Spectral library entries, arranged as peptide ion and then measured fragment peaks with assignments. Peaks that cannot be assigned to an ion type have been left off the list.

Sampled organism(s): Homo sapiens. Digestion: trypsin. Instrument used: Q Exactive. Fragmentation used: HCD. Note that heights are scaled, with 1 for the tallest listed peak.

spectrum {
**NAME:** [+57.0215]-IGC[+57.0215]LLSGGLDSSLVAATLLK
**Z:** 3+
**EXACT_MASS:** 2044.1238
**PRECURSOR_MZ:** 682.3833
Peak m/z	Int.	Ion
143.118	0.86	a1
147.113	0.58	y1
171.112	0.36	b1
200.139	0.17	a2
228.135	0.58	b2
242.149	0.43	int(VAA)
260.197	0.55	y2
355.236	0.13	int(LVAA)
387.206	0.13	int(C[+57.0215]LL)
388.164	0.94	b3
474.329	0.16	y4
501.249	0.99	b4
545.368	0.20	y5
614.334	0.55	b5
616.406	0.80	y6
715.475	1.00	y7
815.410	0.49	b8
828.567	0.14	y8
}
Confidence: fairly confident

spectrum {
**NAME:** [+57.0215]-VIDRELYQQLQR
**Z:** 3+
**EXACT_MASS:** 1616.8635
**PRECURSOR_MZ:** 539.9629
Peak m/z	Int.	Ion
112.087	0.03	imm. R-NH3
129.102	1.00	a1
136.076	0.45	imm. Y
158.092	0.04	y1-NH3
175.119	0.27	y1
201.124	0.03	int(ID-CO)
229.118	0.01	int(ID)
242.150	0.03	int(QL)
242.186	0.19	a2
286.150	0.08	y2-NH3
292.130	0.02	int(YQ)
303.177	0.08	y2
335.680	0.04	b5²⁺
385.219	0.01	int(IDR)
399.237	0.03	y3-NH3
401.181	0.02	int(DRE)
416.262	0.11	y3
514.262	0.04	int(IDRE)
526.311	0.02	y4-H2O
527.295	0.04	y4-NH3
544.320	0.17	y4
608.824	0.06	y9-NH3²⁺
617.339	0.17	y9²⁺
642.355	0.04	a5
655.353	0.09	y5-NH3
666.339	0.10	y10-NH3²⁺
670.350	0.11	b5
672.379	0.15	y5
674.852	0.28	y10²⁺
722.882	0.08	y11-NH3²⁺
731.394	0.43	y11²⁺
755.444	0.07	a6
783.436	0.11	b6
835.444	0.09	y6
1077.573	0.04	y8
}
Confidence: fairly confident